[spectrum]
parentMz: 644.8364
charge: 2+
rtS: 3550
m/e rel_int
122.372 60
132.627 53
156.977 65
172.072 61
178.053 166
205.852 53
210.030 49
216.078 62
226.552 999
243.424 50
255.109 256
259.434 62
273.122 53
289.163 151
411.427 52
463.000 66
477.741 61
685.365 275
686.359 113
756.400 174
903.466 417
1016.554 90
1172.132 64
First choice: NGTIFAPALDNR (99%)
Mods: none | Molecular formula: C56H89N17O18 | Calculated monoisotopic mass: 1287.6571 Da | Mass error: +0.9 ppm | Bonds covered: 6 of 11 | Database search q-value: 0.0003
Peaks accounted for:
y8 903.466
y6 685.365
b3-18 255.109
y7 756.400
y2 289.163
y9 1016.554
b2 172.072
b3 273.122

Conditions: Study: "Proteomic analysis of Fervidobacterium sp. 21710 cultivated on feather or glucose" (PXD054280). The sample: organism: Fervidobacterium sp; strain: DSM 21710; genome: CP126500. The protease used was trypsin. Spectra from Orbitrap Exploris 480.